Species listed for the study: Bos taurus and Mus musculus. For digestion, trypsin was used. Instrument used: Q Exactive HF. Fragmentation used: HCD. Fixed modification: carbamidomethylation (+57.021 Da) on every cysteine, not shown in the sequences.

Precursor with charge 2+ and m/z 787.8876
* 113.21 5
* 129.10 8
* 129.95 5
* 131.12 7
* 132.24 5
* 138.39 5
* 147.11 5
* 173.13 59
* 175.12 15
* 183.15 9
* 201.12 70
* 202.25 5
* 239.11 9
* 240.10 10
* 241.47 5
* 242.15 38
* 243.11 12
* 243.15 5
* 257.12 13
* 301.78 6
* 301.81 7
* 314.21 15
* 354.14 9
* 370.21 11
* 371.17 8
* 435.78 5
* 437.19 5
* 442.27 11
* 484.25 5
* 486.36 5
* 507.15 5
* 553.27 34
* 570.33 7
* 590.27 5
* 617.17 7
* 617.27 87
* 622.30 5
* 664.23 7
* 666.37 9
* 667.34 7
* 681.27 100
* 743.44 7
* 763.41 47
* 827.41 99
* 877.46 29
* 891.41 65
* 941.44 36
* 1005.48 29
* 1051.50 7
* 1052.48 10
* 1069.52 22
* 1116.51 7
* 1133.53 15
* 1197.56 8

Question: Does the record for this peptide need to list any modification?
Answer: Yes. What should be reported: oxidation on M10 and oxidation on M11.

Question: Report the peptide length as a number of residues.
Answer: It has 13 residues.

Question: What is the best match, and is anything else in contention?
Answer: TVLQQNPIPM[Oxidation]M[Oxidation]DR
Estimated confidence: almost certain, 99%
Runners-up: none close

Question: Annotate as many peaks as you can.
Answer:
m/z 681.27: y5
m/z 827.41: y7-CH4SO
m/z 617.27: y5-CH4SO
m/z 201.12: b2
m/z 891.41: y7
m/z 173.13: a2
m/z 763.41: b7-H2O
m/z 242.15: int. LQ
m/z 1069.52: y9-CH4SO
m/z 1133.53: y9
m/z 175.12: y1
m/z 314.21: b3
m/z 257.12: int. QQ
m/z 243.11: int. QN
m/z 370.21: int. LQQ
m/z 442.27: b4
m/z 666.37: b6-H2O
m/z 371.17: int. QQN
m/z 667.34: b6-NH3
m/z 570.33: b5
m/z 664.23: y5-NH3
m/z 437.19: y3
m/z 484.25: int. LQQN

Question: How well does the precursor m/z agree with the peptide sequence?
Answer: The m/z should be 787.8869 in theory, so the error is +0.9 ppm.